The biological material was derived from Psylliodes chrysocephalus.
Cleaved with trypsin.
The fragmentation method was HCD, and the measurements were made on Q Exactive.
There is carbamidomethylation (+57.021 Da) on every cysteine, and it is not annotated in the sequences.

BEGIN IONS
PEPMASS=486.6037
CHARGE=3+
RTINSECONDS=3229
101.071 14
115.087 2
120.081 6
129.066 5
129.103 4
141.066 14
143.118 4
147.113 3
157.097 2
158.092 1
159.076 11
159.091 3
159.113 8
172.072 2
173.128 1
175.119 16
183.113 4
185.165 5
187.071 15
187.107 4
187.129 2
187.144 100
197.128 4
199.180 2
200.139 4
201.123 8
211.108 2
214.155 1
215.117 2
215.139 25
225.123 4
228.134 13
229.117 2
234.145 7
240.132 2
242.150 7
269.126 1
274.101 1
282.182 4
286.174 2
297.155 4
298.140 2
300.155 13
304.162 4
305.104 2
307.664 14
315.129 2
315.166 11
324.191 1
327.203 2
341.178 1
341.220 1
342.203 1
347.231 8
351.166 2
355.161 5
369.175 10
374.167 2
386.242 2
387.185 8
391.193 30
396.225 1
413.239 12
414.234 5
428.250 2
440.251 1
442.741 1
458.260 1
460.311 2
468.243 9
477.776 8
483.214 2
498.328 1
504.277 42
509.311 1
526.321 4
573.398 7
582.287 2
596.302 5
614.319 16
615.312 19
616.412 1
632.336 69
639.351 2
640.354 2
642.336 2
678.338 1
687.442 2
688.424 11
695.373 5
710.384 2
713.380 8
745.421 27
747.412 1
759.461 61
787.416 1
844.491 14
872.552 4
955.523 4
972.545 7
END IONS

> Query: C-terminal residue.
Arginine, symbol R.

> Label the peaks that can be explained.
y1 +R 175.12
y2 +E 304.16
y3 +S 391.19
y4 +L 504.28
y5 +Q 632.34
y6 +I 745.42
y7 +V 844.49
y8 +Q 972.55
b2 +AD 187.07
b3 +L 300.16
b4 +S 387.19
b6 +VQ 614.32
b7 +V 713.38
y1-NH3 158.09
y3-NH3 374.17
y5-NH3 615.31
y5-H2O++ 307.66
y7-NH3++ 414.23
y8-NH3 955.52
y8-H2O++ 477.78
b4-H2O 369.18
b5-H2O 468.24
b6-H2O 596.30
b7-H2O 695.37
a2 159.08
int. SV-CO 159.11
int. LS-CO 173.13
int. LS-H2O 183.11
int. SV 187.11
int. VQ-CO 200.14
int. LS 201.12
int. IQ-CO 214.16
int. VQ 228.13
int. DL 229.12
int. IQ 242.15
int. SVQ-H2O 297.16
int. SVQ 315.17
int. VQV 327.20
int. QVI 341.22
int. LSVQ 428.25
imm Q 101.07

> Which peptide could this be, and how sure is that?
ADLSVQVIQLSER
Assignment confidence: 0.99
Not ruled out: nothing close

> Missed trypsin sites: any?
No.